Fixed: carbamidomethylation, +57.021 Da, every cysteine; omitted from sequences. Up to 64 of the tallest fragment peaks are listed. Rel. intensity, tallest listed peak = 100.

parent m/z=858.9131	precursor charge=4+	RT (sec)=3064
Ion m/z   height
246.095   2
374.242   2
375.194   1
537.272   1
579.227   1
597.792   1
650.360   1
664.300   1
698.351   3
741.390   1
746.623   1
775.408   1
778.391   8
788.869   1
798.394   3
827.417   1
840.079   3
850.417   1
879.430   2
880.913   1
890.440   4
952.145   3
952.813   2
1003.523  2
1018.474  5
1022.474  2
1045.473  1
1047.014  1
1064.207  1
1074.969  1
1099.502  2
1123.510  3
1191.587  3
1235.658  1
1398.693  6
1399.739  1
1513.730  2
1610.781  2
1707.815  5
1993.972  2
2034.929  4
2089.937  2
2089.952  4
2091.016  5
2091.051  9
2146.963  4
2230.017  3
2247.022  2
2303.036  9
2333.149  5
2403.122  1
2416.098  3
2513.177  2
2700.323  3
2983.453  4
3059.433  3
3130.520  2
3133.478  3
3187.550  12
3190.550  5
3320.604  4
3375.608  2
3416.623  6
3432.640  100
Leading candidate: NMGFEGVHLDIEPHVFPDYKDNVELYAQR (99%)
Molecular formula: C155H226N40O47S; Calculated mass: 3431.6245 Da; Mass error: -0.3 ppm; Share of listed intensity explained: 60%; Bonds covered: 16 of 28; Observed mass: 3431.623 Da
Peak annotations: 3432.640 = parent | 3187.550 = y27 | 778.391 = y19+++ | 1398.693 = y11 | 2333.149 = y19 | 2091.016 = y17 | 2983.453 = y25 | 2034.929 = b18 | 952.145 = y24+++ | 3059.433 = b26 | 3130.520 = b27 | 879.430 = y14++ | 1099.502 = b19++ | 1513.730 = y12 | 1993.972 = y16 | 246.095 = b2 | 1610.781 = y13 | 579.227 = b5 | 537.272 = y4 | 650.360 = y5 | 1235.658 = y10 | 788.869 = b14++

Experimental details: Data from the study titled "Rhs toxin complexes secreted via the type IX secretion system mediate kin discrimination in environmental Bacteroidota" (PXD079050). Taxon: Chryseobacterium nematophagum. Sample details: material: culture supernatant (secreted proteins); genotype: wild type; time: overnight culture; extract: TCA precipitation. Proteolysis: trypsin. Tandem mass spectra were obtained on timsTOF HT.